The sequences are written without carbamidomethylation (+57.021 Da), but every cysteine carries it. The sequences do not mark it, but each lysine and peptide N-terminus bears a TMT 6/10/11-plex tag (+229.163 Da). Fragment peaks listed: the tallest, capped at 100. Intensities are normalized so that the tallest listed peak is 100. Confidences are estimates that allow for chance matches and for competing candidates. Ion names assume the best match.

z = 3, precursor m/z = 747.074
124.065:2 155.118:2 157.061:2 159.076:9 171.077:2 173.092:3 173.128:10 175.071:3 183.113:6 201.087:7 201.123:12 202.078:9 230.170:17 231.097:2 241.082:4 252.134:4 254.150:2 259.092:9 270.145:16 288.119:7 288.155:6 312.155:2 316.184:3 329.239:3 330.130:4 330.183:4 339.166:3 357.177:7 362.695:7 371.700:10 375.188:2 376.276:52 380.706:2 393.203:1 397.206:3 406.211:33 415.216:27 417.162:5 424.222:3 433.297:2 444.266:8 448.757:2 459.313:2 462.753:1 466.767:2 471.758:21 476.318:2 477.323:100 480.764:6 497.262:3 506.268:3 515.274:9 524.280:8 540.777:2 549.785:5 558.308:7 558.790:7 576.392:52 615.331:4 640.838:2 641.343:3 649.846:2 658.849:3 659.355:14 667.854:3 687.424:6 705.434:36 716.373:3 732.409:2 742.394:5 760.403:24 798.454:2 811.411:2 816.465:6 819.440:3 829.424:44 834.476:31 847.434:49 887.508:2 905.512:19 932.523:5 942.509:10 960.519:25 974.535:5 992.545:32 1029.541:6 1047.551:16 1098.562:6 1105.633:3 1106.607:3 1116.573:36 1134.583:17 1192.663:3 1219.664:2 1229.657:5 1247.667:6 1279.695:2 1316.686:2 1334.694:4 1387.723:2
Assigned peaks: 376.276 = y1 +K, 477.323 = y2 +T, 576.392 = y3 +V, 705.434 = y4 +E, 834.476 = y5 +E, 905.512 = y6 +A, 992.545 = y7 +S, 1105.633 = y8 +I, 1192.663 = y9 +S, 1279.695 = y10 +S, 329.239 = b1 +V, 444.266 = b2 +D, 558.308 = b3 +N, 659.355 = b4 +T, 760.403 = b5 +T, 847.434 = b6 +S, 960.519 = b7 +I, 1047.551 = b8 +S, 1134.583 = b9 +S, 1247.667 = b10 +I, 1334.694 = b11 +S, 459.313 = y2-H2O, 687.424 = y4-H2O, 816.465 = y5-H2O, 887.508 = y6-H2O, 974.535 = y7-H2O, 641.343 = b4-H2O, 742.394 = b5-H2O, 829.424 = b6-H2O, 942.509 = b7-H2O, 1029.541 = b8-H2O, 1116.573 = b9-H2O, 1229.657 = b10-H2O, 1316.686 = b11-H2O, 1387.723 = b12-H2O, 732.409 = a5, 819.440 = a6, 932.523 = a7, 157.061 = SS-H2O internal, 159.076 = SA internal, 173.092 = AE-CO internal, 173.128 = SI-CO internal, 175.071 = SS internal, 183.113 = SI-H2O internal, 201.087 = AE internal, 201.123 = SI internal, 231.097 = EE-CO internal, 241.082 = EE-H2O internal, 259.092 = EE internal, 270.145 = SIS-H2O internal, 288.119 = SAE internal, 288.155 = SIS internal, 330.130 = AEE internal, 375.188 = SISS internal, 417.162 = SAEE internal, 230.170 = cleaved tag
Proposed sequence: VDNTTSISSISAEEVTK (almost certain, 99%)
Modifications: only the fixed ones | Monoisotopic mass: 2238.1997 Da | Matched intensity: 77% | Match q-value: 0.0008 | Order not shown by the fragments: none

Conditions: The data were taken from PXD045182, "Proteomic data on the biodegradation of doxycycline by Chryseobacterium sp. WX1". The sample was obtained from Chryseobacterium sp. P567. Proteins were proteolysed with trypsin. Spectra were recorded on Orbitrap Exploris 480 using HCD fragmentation.